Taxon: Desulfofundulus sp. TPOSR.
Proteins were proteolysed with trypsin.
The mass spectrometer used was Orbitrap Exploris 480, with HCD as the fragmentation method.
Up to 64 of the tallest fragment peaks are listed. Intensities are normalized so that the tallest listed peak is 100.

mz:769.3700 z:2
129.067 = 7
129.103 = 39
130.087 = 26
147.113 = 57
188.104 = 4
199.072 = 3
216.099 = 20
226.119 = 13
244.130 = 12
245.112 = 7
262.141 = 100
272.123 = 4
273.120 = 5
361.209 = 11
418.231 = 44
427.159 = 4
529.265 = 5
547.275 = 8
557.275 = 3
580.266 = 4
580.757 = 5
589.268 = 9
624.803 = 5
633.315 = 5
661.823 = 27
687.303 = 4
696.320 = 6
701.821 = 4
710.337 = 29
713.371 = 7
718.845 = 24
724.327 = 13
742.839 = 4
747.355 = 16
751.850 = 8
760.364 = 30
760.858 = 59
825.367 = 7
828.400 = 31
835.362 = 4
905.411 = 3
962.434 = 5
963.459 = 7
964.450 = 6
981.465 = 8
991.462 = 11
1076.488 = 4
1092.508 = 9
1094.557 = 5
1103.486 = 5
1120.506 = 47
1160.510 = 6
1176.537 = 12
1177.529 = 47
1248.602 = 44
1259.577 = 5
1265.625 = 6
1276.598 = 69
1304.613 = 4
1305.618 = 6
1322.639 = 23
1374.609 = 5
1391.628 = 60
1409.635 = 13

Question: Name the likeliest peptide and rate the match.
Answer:
1. TNGGNIRDYEGVDK - very strong, 99%

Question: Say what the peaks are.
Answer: 129.103 -> y1-18; 130.087 -> y1-17; 147.113 -> y1; 188.104 -> a2; 199.072 -> b2-17; 216.099 -> b2; 244.130 -> y2-18; 245.112 -> y2-17; 262.141 -> y2; 272.123 -> internal-GVD; 273.120 -> b3; 361.209 -> y3; 418.231 -> y4; 427.159 -> b5-17; 529.265 -> y5-18; 547.275 -> y5; 557.275 -> b6; 580.266 -> b11-18^2; 580.757 -> b11-17^2; 589.268 -> b11^2; 624.803 -> y11-17^2; 633.315 -> y11^2; 661.823 -> y12^2; 696.320 -> b13^2; 710.337 -> y6; 713.371 -> b7; 718.845 -> y13^2; 760.364 -> precursor-18^2; 760.858 -> precursor-17^2; 825.367 -> y7; 828.400 -> b8; 963.459 -> y8-18; 964.450 -> y8-17; 981.465 -> y8; 991.462 -> b9; 1092.508 -> a10; 1094.557 -> y9; 1103.486 -> b10-17; 1120.506 -> b10; 1160.510 -> b11-17; 1177.529 -> b11; 1248.602 -> y11-17; 1259.577 -> b12-17; 1265.625 -> y11; 1276.598 -> b12; 1305.618 -> y12-17; 1322.639 -> y12; 1374.609 -> b13-17; 1391.628 -> b13

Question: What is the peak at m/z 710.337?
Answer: Ion: y6. m/z: 710.337. Corresponds to the last 6 residues (YEGVDK), charge 1+.

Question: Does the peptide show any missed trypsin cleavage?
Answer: 1 in total, after R7.